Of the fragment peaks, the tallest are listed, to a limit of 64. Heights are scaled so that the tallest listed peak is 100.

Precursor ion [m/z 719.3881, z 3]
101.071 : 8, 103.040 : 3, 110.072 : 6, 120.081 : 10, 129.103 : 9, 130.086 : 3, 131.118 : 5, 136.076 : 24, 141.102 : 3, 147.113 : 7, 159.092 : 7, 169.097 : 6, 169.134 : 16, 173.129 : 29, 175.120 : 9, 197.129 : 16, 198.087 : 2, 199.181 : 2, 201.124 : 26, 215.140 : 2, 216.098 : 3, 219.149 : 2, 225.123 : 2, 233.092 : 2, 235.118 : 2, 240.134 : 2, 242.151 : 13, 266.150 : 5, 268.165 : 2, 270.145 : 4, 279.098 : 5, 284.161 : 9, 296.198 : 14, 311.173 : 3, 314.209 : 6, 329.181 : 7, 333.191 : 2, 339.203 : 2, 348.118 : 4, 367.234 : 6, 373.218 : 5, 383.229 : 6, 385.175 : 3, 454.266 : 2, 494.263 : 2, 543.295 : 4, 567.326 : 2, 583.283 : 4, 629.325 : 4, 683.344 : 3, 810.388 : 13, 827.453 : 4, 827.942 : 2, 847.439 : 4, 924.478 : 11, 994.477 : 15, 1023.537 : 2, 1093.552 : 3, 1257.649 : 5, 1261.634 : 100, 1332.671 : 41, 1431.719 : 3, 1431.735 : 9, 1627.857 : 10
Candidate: SILQSPVVAPAVSSHYFPTR (98%)
Theoretical neutral mass: 2155.1426 Da
Precursor mass error: -0.1 ppm
Explained intensity: 77%
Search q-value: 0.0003
From protein: Serine/threonine-protein phosphatase (TB927.1.4050, Q4GYH2)
Position in protein: 248-267
Taxon: Trypanosoma brucei
Observed mass: 2155.142 Da
Fragment assignments: y1 = 175.120 | y3 = 373.218 | y5 = 683.344 | y8 = 994.477 | y9 = 1093.552 | y11 = 1261.634 | y12 = 1332.671 | y13 = 1431.735 | y15 = 1627.857 | b2 = 201.124 | b3 = 314.209 | b3-H2O = 296.198 | a2 = 173.129 | internal AP-CO = 141.102 | internal AP = 169.097 | internal PV-CO = 169.134 | internal PV = 197.129 | internal QS-H2O = 198.087 | internal QS = 216.098 | internal APA = 240.134 | internal LQ = 242.151 | internal SPV-H2O = 266.150 | internal VAP = 268.165 | internal SPV = 284.161 | internal LQS-H2O = 311.173 | internal LQS = 329.181 | internal VAPA = 339.203 | internal PVVA = 367.234 | internal SPVV = 383.229 | Imm-Q = 101.071 | Imm-H = 110.072 | Imm-F = 120.081 | Imm-Y = 136.076

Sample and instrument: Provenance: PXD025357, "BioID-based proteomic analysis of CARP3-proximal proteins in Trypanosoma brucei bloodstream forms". This sample is of Trypanosoma brucei origin. The peptides result from digestion with trypsin. The instrument used was Q Exactive. The software merged each recognised isotope cluster into one peak at charge 1.